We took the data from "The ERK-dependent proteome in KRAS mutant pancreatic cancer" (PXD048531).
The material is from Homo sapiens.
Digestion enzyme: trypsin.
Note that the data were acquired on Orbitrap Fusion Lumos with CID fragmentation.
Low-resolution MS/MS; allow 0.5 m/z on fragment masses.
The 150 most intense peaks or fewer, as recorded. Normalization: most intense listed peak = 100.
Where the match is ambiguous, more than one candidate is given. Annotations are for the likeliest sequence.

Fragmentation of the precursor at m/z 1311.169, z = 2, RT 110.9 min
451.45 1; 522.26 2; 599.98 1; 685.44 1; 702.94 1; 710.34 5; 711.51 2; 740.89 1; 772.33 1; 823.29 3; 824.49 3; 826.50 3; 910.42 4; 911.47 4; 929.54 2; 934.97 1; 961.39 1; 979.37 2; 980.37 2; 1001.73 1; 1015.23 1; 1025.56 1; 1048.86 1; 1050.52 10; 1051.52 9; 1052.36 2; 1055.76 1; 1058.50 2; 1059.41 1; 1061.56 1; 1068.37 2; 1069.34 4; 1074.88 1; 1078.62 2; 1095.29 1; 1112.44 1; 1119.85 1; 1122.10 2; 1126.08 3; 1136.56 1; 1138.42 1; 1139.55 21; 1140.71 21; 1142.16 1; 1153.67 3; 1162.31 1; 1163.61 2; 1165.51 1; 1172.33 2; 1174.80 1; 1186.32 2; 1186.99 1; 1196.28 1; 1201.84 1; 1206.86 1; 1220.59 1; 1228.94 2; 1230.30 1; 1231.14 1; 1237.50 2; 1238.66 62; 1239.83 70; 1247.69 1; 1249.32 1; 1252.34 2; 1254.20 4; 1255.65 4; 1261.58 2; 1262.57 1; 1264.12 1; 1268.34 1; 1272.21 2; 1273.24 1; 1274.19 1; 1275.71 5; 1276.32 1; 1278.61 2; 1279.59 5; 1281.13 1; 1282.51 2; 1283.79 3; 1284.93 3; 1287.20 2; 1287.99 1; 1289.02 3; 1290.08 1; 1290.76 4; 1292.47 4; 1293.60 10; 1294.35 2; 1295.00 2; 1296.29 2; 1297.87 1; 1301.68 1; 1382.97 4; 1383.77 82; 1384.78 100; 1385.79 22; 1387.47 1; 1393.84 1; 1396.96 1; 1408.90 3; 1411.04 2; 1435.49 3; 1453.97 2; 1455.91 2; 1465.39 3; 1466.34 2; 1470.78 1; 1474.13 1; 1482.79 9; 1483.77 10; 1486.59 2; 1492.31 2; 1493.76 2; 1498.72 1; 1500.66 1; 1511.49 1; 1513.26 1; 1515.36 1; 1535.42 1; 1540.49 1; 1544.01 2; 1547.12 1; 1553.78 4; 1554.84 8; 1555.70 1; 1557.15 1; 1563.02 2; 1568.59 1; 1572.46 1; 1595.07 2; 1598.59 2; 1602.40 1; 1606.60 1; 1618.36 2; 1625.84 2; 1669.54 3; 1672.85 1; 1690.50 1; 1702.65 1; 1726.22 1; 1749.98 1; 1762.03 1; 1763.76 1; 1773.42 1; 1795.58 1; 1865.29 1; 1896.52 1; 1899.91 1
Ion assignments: 1383.77 y8; 1482.79 y9; 1553.78 y10; 710.34 b7; 823.29 b8; 910.42 b9; 1139.55 b12; 1238.66 b13; 911.47 y4-H2O; 1153.67 y6-H2O; 1050.52 b11-H2O; 711.51 b7 isotope; 1051.52 b11-H2O isotope; 1483.77 y9 isotope
Match: (ac)-AAPEAEVLSSAAVPDLEWYEK(tmtpro) (almost certain, 99%)
Formula: C113[13C]7H182N24[15N]2O39
Theoretical neutral mass: 2620.3233 Da
Explained intensity: 34%
Source protein: MAD2L1-binding protein (MAD2L1BP, Q15013)
Species: Homo sapiens
Precursor neutral mass: 2620.323 Da
Stretches of unproven order: A1-V7, S10-A11, P14-K21